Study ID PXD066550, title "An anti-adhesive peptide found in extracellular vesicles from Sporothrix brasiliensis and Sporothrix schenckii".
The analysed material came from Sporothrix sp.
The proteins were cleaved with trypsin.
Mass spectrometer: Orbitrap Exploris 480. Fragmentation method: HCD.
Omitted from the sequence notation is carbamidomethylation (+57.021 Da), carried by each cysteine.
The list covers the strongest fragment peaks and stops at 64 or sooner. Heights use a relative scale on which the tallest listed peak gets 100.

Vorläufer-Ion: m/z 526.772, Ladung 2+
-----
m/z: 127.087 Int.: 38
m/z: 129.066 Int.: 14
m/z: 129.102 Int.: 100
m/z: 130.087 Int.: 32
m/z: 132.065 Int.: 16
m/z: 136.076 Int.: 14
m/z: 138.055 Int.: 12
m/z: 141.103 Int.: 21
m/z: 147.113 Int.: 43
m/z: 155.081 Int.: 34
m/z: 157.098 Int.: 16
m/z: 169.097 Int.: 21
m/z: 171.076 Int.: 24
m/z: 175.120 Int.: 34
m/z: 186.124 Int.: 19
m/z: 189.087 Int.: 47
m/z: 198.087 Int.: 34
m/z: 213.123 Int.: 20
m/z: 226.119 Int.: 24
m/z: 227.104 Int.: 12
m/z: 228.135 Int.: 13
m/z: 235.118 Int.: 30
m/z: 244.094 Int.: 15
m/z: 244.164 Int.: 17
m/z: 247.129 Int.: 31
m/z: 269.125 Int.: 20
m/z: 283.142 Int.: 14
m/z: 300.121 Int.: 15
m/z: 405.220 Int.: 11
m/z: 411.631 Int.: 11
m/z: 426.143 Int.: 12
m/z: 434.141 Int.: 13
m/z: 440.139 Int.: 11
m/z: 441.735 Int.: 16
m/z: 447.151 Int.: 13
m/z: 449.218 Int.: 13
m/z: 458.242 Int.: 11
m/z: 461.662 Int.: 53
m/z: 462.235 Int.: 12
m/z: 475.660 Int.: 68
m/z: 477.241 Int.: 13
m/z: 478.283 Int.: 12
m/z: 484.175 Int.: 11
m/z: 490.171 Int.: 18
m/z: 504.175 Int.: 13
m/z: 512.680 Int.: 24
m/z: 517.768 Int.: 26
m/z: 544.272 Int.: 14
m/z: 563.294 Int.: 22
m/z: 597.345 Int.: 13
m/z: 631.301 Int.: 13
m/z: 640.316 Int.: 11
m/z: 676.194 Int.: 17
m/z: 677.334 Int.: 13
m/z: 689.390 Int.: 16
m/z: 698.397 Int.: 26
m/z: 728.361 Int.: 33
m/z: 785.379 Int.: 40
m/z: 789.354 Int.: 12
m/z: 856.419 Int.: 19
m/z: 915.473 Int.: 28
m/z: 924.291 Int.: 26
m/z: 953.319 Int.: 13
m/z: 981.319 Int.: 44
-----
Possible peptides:
1. HPEIQDSVK [90%]
Molecular formula: C45H73N13O16
Calculated monoisotopic mass: 1051.5298 Da
Intensity explained: 21%
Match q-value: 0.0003
From protein: glutamate--tRNA ligase (SEUCBS140593_001897, A0ABP0B235)
Fragment assignments: y1 147.113, y6 689.390, y8 915.473, y8(2+) 458.242, b2 235.118, b4 477.241, y1-18 129.102, y1-17 130.087, b7-18 789.354, precursor-18(2+) 517.768